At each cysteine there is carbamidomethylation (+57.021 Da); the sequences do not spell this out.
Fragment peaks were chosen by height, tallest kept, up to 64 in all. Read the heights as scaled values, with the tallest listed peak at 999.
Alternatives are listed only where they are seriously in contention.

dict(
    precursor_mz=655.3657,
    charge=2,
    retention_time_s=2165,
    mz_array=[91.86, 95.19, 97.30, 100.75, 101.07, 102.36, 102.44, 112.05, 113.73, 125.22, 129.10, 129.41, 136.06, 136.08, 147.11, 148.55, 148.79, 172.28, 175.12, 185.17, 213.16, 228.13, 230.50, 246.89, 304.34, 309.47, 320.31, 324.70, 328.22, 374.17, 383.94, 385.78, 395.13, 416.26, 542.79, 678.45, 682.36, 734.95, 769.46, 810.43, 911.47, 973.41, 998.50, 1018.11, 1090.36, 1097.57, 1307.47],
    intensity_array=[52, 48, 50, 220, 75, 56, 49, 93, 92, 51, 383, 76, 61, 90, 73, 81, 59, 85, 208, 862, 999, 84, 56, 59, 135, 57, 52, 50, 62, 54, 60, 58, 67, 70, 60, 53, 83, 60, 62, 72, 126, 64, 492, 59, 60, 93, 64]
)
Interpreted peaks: b2+ 213.16; a2+ 185.17; y8+ 998.50; y1+ 175.12; y7+ 911.47; y9+ 1097.57; y5+ 682.36; imm Q 101.07; y6+ 810.43; y3+ 416.26
Rank 1: VLVSTQEHIQR - 99%
Molecular formula: C56H96N18O18 | Share of listed intensity explained: 52% | Bond coverage: 7 of 10 | Observed mass: 1308.717 Da | Residues the ladder does not order: V1-L2, E7-H8, I9-Q10

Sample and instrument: The peptides result from digestion with trypsin. MS used: Q Exactive.